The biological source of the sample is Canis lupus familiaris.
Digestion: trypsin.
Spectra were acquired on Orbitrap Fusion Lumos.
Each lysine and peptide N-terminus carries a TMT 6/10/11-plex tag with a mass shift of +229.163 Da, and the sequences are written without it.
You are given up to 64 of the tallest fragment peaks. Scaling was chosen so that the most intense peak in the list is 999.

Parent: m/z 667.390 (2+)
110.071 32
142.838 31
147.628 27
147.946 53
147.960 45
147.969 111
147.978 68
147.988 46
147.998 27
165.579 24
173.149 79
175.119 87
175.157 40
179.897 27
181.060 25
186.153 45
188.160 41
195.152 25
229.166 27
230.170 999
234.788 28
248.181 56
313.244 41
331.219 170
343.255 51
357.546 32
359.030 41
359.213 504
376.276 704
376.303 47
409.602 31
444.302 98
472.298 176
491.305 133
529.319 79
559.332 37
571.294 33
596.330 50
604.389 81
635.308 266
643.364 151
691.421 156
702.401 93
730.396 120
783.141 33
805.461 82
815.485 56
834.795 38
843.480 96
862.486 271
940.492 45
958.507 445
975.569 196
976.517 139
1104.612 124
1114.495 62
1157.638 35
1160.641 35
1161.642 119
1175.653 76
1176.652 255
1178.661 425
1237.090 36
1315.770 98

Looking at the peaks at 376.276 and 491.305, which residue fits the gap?
Observed 115.029, residue mass 115.027, matched to aspartate (D).

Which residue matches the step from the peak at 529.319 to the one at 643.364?
Gap: 114.045 | Match: asparagine (N) | Residue mass: 114.043

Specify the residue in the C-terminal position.
That is lysine (K).

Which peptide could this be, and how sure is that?
1) ELGNSLDK, probability 99%

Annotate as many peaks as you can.
230.17: intact tag | 331.22: a1+ | 359.21: b1+ | 376.28: y1+ | 444.30: a2+ | 472.30: b2+ | 491.31: y2+ | 529.32: b3+ | 604.39: y3+ | 643.36: b4+ | 691.42: y4+ | 702.40: a5+ | 730.40: b5+ | 805.46: y5+ | 815.49: a6+ | 843.48: b6+ | 862.49: y6+ | 940.49: b7-H2O+ | 958.51: b7+ | 975.57: y7+

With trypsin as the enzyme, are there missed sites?
None.

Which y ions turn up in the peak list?
y1, y2, y3, y4, y5, y6 and y7.

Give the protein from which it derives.
U4/U6 small nuclear ribonucleoprotein Prp31 (PRPF31, A0A8C0M5W5), residues 141 to 148.